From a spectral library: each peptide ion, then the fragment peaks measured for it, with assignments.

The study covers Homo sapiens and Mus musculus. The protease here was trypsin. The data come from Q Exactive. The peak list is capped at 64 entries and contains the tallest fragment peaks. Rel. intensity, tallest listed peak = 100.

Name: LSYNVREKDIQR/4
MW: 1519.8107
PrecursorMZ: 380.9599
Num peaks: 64
110.071 27
120.081 10
127.086 5
129.102 36
130.086 6
136.075 39 imm Y
147.112 10
152.106 8
159.112 11
167.019 17
169.014 21
170.117 14
173.128 37 a2
175.087 6
175.118 24 y1
178.052 10
178.086 7
180.101 8
199.180 6
201.123 11 b2
210.024 13
223.107 83
251.102 7
253.986 6
254.989 7
272.155 5
276.961 6
279.053 6
297.063 30
303.176 7 y2
328.850 5
345.128 6
349.232 6
359.238 6
363.107 6
363.144 26
382.697 5
391.210 7
414.203 6
414.748 11
416.258 19 y3
440.904 15 y10³⁺
442.711 5
444.246 10
446.727 6
447.221 5
464.243 5
469.914 23 y11³⁺
472.769 7 y7²⁺
501.339 6
520.754 8
521.273 8
522.300 20 y8²⁺
531.286 13 y4
559.316 5
561.312 25
570.809 21 y9-NH3²⁺
579.321 100 y9²⁺
584.802 7
648.371 6
652.330 5
660.852 17 y10²⁺
690.338 6
742.378 7
P(correct): 99%

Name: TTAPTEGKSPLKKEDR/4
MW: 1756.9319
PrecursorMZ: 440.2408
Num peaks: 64
129.102 100
130.086 23
136.075 6
141.102 6
145.098 15
147.112 6
147.981 5
157.097 5
159.076 12
161.997 10
169.096 4
171.112 6
173.092 33
173.128 5
175.106 9 a2
175.118 24 y1
185.092 15 b2-H2O
186.123 5
203.102 7 b2
210.025 24
212.020 19
213.086 5
228.170 6
256.129 6 b3-H2O
260.123 5
275.124 9
290.145 12 y2
295.680 21
295.978 11
312.643 5
313.989 13
338.841 5
354.213 4
391.196 11
394.694 5
409.246 7
424.728 5
430.192 4
430.715 8
431.202 13
432.214 5
434.555 6
448.906 5
486.775 5 y8²⁺
489.601 4
495.606 42 y13³⁺
506.216 7
515.288 41
517.282 5
519.285 13 y14³⁺
547.279 7 y4
564.274 4
573.280 8
579.335 11 y10²⁺
582.296 4
587.229 5
596.350 5
643.857 12 y11²⁺
653.289 42
672.858 5
694.379 25 y12²⁺
707.421 12
742.903 7 y13²⁺
743.400 7 y13²⁺ M+1
P(correct): 99%

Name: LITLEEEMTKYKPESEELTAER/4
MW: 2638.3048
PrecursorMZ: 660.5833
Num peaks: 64
187.143 58 internal IT-CO
197.127 5 internal IT-H2O
199.108 5 internal PE-CO
199.180 100 a2
210.024 71
211.008 30
212.019 6
212.040 6
215.138 30 internal IT
227.102 5 internal PE
227.174 33 b2
243.133 5 internal LE
244.164 7
259.091 6 internal EE
310.209 4 b3-H2O
327.086 14
344.179 6 internal TLE
375.197 7 y3
472.265 4
476.245 11 y4
580.772 21 y10²⁺
589.328 12 y5
620.325 4
644.817 10 y11²⁺
656.326 4 prec-NH3⁴⁺
656.587 9
718.367 10 y6
726.358 6 y12²⁺
727.670 9
733.674 11 y18³⁺
734.007 16 y18³⁺ M+1
741.365 12
771.372 15 y19³⁺
790.387 5 y13²⁺
790.901 8
793.384 6
794.405 8
795.062 5
799.379 8
804.444 6
805.053 37 y20³⁺
808.711 6
812.456 5
812.960 6
840.923 15 y14²⁺
841.412 10
843.079 7
847.415 7 y7
854.451 8
858.937 7
894.455 8
906.445 12 y15²⁺
934.443 15 y8
970.961 12 y16²⁺
1026.481 5 y17-H2O²⁺
1035.488 17 y17²⁺
1063.488 7 y9
1091.006 5 y18-H2O²⁺
1091.501 8 y18-NH3²⁺
1100.010 34 y18²⁺
1125.511 4
1160.539 37 y10
1253.605 5
1288.626 5 y11
P(correct): 99%